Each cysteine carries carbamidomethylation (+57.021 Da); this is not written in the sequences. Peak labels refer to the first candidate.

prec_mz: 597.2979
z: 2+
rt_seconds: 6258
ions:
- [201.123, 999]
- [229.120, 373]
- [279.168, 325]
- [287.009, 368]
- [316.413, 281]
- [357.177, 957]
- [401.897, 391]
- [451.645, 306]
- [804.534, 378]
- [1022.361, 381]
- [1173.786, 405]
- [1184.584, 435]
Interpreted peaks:
a2: 201.123
b3: 357.177
b2: 229.120
y2: 279.168
Top candidate: DIQMLAQDFL
Est. probability: 55%

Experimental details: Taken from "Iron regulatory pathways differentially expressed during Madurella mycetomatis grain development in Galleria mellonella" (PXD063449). organism=Madurella mycetomatis. Sample details: strain: MM55; material: mycelia; treatment: iron limitation; time: 7 days; medium: iron-deplete yeast nitrogen base with glucose and glutamine, pH 6.5; extract: SDS lysate, FASP tryptic digest. Enzymatic digestion was performed using trypsin. Instrument: Q Exactive, HCD.